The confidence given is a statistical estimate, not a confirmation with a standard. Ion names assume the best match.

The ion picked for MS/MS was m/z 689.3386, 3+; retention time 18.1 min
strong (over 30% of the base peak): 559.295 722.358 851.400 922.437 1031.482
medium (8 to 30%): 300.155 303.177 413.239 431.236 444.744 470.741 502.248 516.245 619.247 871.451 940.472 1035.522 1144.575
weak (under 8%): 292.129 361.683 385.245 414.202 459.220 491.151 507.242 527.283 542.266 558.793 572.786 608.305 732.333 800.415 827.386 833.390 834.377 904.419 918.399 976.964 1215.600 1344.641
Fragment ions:
y(3) 303.18
y(4) 431.24
y(5) 559.30
y(6) 722.36
y(6) 2+ 361.68
y(7) 851.40
y(8) 922.44
y(9) 1035.52
y(15) 2+ 827.39
y(18) 2+ 976.96
b(3) 300.16
b(4) 413.24
b(8) 800.42
b(9) 871.45
b(10) 1031.48
b(10) 2+ 516.25
b(11) 1144.58
b(11) 2+ 572.79
b(12) 1215.60
b(12) 2+ 608.31
b(13) 1344.64
y(5)-NH3 542.27
y(7)-H2O 833.39
y(7)-NH3 834.38
y(8)-H2O 904.42
b(10)-H2O 2+ 507.24
a(4) 385.25
int(YQ) 292.13
Likeliest peptide: IGELKSGDAC(cam)IAEYQQAGR (prob. 0.99)
Modifications: carbamidomethylation on C10
Formula: C86H140N26O31S
Protein: Bifunctional ligase/repressor BirA (birA, P06709)
Protein positions: 98-116
Neutral mass: 2064.994 Da
Order taken from the database: G2-E3, K5-D8, A17-R19

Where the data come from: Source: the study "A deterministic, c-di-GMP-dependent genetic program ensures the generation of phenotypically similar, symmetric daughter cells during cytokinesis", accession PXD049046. Organism of origin: Myxococcus xanthus. Conditions of this sample: material: cells; treatment: biotin 100 µM and cephalexin 35 µg/ml; time: 4 h; medium: 1% CTT liquid medium; extract: streptavidin enrichment of biotinylated proteins, on-bead tryptic digest. Peptides were generated by digestion with trypsin. Acquisition: HCD on Orbitrap Exploris 480.